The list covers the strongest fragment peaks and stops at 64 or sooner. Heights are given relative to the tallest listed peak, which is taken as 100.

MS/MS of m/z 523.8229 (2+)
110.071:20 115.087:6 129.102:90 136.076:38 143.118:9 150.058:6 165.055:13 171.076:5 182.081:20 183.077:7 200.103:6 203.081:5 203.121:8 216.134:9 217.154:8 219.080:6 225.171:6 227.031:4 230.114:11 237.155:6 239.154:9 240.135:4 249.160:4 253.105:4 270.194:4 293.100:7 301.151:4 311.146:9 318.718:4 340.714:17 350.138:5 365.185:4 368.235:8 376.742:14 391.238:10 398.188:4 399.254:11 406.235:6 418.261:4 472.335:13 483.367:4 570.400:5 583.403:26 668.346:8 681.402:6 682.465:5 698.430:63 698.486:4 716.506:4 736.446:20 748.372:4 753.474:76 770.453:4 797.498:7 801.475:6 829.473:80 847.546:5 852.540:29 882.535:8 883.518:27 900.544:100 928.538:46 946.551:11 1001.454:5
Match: AQKKLLSKM
Estimated probability: 70%
Competing matches: none
Measured neutral mass: 1045.631 Da
Annotated peaks:
110.071 20 ?
115.087 6 ?
129.102 90 ?
136.076 38 ?
143.118 9 ?
150.058 6 y1
165.055 13 ?
171.076 5 ?
182.081 20 ?
183.077 7 b2-NH3
200.103 6 b2
203.081 5 ?
203.121 8 ?
216.134 9 ?
217.154 8 ?
219.080 6 ?
225.171 6 ?
227.031 4 ?
230.114 11 ?
237.155 6 ?
239.154 9 ?
240.135 4 ?
249.160 4 ?
253.105 4 ?
270.194 4 ?
293.100 7 ?
301.151 4 ?
311.146 9 ?
318.718 4 ?
340.714 17 ?
350.138 5 ?
365.185 4 y3
368.235 8 ?
376.742 14 ?
391.238 10 ?
398.188 4 ?
399.254 11 ?
406.235 6 ?
418.261 4 ?
472.335 13 ?
483.367 4 ?
570.400 5 ?
583.403 26 ?
668.346 8 ?
681.402 6 ?
682.465 5 b6
698.430 63 ?
698.486 4 ?
716.506 4 ?
736.446 20 ?
748.372 4 ?
753.474 76 ?
770.453 4 ?
797.498 7 ?
801.475 6 ?
829.473 80 ?
847.546 5 y7
852.540 29 ?
882.535 8 ?
883.518 27 ?
900.544 100 ?
928.538 46 ?
946.551 11 ?
1001.454 5 ?

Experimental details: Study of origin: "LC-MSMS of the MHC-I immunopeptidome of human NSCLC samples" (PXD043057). Derived from Homo sapiens. Sample conditions: material: lung tumor tissue; clinical group: non-small cell lung carcinoma; extract: MHC class I immunoprecipitation (W6/32), eluted peptides. Protease: none. MS/MS acquired on orbitrap.